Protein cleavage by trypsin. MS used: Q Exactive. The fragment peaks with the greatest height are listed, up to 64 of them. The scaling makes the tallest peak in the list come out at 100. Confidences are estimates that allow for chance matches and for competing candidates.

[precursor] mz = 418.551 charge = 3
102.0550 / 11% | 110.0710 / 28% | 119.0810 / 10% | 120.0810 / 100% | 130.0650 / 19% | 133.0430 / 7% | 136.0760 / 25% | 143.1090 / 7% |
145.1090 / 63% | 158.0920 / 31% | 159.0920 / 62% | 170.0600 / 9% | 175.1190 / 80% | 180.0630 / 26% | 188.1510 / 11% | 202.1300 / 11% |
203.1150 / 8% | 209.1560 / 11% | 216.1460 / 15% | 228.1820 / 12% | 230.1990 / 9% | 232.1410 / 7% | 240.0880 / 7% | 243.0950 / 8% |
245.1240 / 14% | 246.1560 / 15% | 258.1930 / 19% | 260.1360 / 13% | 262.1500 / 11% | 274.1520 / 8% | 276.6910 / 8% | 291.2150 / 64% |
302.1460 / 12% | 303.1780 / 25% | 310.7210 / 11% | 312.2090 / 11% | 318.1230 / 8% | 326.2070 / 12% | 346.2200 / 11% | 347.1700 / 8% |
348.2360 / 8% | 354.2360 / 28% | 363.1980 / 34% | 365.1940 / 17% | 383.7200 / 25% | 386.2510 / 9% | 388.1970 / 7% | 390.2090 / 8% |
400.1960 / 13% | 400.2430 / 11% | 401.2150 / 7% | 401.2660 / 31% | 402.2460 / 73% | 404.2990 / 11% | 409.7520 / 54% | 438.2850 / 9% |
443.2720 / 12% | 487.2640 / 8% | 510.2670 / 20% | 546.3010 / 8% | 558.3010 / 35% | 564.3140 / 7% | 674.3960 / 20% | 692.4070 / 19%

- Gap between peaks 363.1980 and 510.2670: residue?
  Between the peaks lies a gap of 147.0690, matching phenylalanine (F), for which the residue mass is 147.0684.

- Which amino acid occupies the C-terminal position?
  Residue: arginine (R).

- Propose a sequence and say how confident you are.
  (itraq4)-LAGGDWFTSR
Match confidence: almost certain

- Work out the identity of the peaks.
  120.08 → immonium F
145.11 → whole tag
158.09 → y1-NH3
159.09 → immonium W
175.12 → y1
230.20 → a1
245.12 → y2-NH3
258.19 → b1
262.15 → y2
363.20 → y3
386.25 → b3
443.27 → b4
510.27 → y4
558.30 → b5

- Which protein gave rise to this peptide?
  Serine/threonine-protein phosphatase 2A 65 kDa regulatory subunit A alpha isoform (Ppp2r1a, Q76MZ3), residues 135 to 144.